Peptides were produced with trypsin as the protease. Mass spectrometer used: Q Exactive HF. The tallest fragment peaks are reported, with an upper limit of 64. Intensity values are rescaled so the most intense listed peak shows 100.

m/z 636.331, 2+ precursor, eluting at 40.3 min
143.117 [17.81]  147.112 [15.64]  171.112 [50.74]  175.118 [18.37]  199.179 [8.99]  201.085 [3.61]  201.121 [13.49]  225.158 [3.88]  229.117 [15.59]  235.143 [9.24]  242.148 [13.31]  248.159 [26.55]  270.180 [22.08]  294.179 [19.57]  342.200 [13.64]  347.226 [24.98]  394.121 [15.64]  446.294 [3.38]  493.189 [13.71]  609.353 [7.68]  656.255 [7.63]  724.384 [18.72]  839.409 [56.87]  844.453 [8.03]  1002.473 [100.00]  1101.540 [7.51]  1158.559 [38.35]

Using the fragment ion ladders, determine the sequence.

Precursor: m/z 636.331; charge: 2+; neutral mass: 1270.647 Da.

y ions: C-terminus first, starting mass water plus a proton (19.018):
y1 147.112: +128.094 = K
y2 248.159: +101.047 = T
y3 347.226: +99.067 = V
y4 446.294: +99.068 = V
y5 609.353: +163.059 = Y
y6 724.384: +115.031 = D
y7 839.409: +115.025 = D
y8 1002.473: +163.064 = Y
y9 1101.540: +99.067 = V
y10 1158.559: +57.019 = G
From: last y ion; to: whole peptide (MH+); difference: 113.10 = L/I

With a proton (1.007) as the starting point, the b ladder from the N-terminus reads:
b2 171.112: +170.105 = a mass that would fit A + V, or G + L/I
b3 270.180: +99.068 = V

The peptide assignment is LGVYDDYVVTK, for which the calculated mass is 1270.645 Da. The ladders do not distinguish L from I.

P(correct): 99%
Assignments: 143.117 a2, 147.112 y1, 171.112 b2, 201.121 VT internal, 248.159 y2, 270.180 b3, 347.226 y3, 394.121 YDD internal, 446.294 y4, 493.189 VYDD internal, 609.353 y5, 724.384 y6, 839.409 y7, 1002.473 y8, 1101.540 y9, 1158.559 y10